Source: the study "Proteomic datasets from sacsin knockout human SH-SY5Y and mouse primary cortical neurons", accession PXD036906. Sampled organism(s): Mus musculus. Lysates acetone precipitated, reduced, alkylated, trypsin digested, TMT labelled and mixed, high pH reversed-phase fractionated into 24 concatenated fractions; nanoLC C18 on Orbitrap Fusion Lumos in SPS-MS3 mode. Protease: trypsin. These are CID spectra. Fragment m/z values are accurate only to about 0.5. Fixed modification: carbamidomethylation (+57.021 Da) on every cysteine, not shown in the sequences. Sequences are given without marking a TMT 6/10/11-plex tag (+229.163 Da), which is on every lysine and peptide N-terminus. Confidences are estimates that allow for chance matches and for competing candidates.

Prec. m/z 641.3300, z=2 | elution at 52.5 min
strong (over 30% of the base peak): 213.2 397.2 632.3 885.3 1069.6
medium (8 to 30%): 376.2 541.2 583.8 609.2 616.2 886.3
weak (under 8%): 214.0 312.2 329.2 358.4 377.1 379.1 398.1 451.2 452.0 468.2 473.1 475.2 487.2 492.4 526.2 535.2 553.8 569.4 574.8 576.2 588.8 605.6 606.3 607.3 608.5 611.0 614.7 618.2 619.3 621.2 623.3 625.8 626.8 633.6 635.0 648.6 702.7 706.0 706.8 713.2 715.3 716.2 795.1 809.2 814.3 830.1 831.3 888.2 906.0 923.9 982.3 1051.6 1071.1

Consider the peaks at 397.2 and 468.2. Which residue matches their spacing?
Here the gap is 71.0, a match for alanine (A) with its residue mass of 71.0.

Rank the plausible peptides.
* QEPETAPSPP	near certain, 99%

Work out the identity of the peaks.
  885.3 b6
  1069.6 b8
  397.2 y4
  632.3 precursor-H2O²⁺
  213.2 y2
  886.3 b6 isotope
  468.2 y5
  814.3 b5
  398.1 y4 isotope
  379.1 y4-H2O
  1051.6 b8-H2O
  713.2 b4
  487.2 b2
  358.4 b1
  982.3 b7

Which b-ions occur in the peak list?
b1, b2, b4, b5, b6, b7 and b8.